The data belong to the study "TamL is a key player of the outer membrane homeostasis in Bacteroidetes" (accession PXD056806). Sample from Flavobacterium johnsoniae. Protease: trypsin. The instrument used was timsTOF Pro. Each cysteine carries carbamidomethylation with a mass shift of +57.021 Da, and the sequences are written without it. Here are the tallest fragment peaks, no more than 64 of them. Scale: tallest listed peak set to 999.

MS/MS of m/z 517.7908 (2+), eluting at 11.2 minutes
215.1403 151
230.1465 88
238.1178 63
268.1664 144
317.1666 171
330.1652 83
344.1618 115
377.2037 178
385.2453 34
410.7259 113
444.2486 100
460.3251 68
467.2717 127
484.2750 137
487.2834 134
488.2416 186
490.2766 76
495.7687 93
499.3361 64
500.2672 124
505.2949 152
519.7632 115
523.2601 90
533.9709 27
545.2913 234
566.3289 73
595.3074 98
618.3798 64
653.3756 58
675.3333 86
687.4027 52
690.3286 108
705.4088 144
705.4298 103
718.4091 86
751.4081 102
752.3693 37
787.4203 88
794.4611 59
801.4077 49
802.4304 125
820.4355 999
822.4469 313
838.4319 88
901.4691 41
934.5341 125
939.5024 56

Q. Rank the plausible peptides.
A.
1. TIDSLKTEK	99%

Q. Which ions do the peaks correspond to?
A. 215.1403 (b2), 330.1652 (b3), 377.2037 (y3), 410.7259 (y7++), 467.2717 (y8++), 487.2834 (y4-H2O), 505.2949 (y4), 618.3798 (y5), 687.4027 (y6-H2O), 705.4088 (y6), 802.4304 (y7-H2O), 820.4355 (y7)

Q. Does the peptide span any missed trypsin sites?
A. Yes, 1; the enzyme did not cut after K6.